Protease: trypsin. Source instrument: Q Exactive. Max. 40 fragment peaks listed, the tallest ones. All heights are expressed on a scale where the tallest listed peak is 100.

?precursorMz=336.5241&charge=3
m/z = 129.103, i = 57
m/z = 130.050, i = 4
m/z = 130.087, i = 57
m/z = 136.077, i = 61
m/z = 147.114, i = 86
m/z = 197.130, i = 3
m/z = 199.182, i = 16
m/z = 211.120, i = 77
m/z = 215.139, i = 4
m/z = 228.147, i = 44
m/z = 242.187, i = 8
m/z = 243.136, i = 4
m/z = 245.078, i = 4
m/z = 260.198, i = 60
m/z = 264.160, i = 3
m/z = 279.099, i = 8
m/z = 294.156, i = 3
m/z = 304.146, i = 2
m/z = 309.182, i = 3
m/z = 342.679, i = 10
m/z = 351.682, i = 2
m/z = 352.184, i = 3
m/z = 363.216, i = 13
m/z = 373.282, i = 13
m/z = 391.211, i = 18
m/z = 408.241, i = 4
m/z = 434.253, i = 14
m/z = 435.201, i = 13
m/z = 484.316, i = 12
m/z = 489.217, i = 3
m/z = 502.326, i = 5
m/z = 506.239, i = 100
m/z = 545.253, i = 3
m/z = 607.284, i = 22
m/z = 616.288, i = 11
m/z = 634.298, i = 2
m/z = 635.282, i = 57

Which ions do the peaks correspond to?
129.10 (y1-H2O) | 130.09 (y1-NH3) | 136.08 (Imm-Y) | 147.11 (y1) | 211.12 (b2-NH3) | 215.14 (internal-EI-CO) | 228.15 (b2) | 242.19 (y2-H2O) | 243.14 (internal-EI) | 245.08 (internal-DE) | 260.20 (y2) | 279.10 (internal-YD) | 309.18 (y5^2+) | 363.22 (a3) | 373.28 (y3) | 391.21 (b3) | 435.20 (internal-RYD) | 484.32 (y4-H2O) | 489.22 (b4-NH3) | 502.33 (y4) | 506.24 (b4) | 607.28 (a5) | 635.28 (b5)

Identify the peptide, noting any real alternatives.
ARYDEIIK
Assignment confidence: 0.99
Alternatives: n/a